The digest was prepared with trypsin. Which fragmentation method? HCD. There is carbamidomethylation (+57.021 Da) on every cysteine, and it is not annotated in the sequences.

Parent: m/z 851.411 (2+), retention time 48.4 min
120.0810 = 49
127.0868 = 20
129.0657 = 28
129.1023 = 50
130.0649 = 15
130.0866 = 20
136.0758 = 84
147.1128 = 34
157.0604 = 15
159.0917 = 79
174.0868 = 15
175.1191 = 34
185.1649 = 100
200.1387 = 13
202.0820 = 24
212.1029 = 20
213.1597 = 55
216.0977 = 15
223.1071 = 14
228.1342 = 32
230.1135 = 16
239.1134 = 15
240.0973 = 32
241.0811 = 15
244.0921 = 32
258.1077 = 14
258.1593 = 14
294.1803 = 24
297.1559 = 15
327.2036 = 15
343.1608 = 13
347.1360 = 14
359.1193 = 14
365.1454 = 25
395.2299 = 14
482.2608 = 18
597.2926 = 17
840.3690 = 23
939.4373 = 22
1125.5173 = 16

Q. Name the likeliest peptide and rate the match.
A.
  VLNSYWVNEDSTFK	99%

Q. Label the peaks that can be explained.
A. 147.1128 y1; 294.1803 y2; 395.2299 y3; 482.2608 y4; 597.2926 y5; 840.3690 y7; 939.4373 y8; 1125.5173 y9; 213.1597 b2; 327.2036 b3; 129.1023 y1-H2O; 130.0866 y1-NH3; 185.1649 a2; 174.0868 internal-NS-CO; 200.1387 internal-LN-CO; 202.0820 internal-NS; 216.0977 internal-NE-CO; 228.1342 internal-LN; 244.0921 internal-NE; 343.1608 internal-VNE; 347.1360 internal-NSY-H2O; 359.1193 internal-NED; 365.1454 internal-NSY; 120.0810 immonium F; 136.0758 immonium Y; 159.0917 immonium W

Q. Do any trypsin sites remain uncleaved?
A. The peptide contains none.

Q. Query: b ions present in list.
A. b2 and b3.

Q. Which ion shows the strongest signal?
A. Peak at m/z 185.1649, assigned a2: the first 2 residues (VL), charge 1+, minus CO.

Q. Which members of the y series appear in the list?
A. y1, y2, y3, y4, y5, y7, y8 and y9.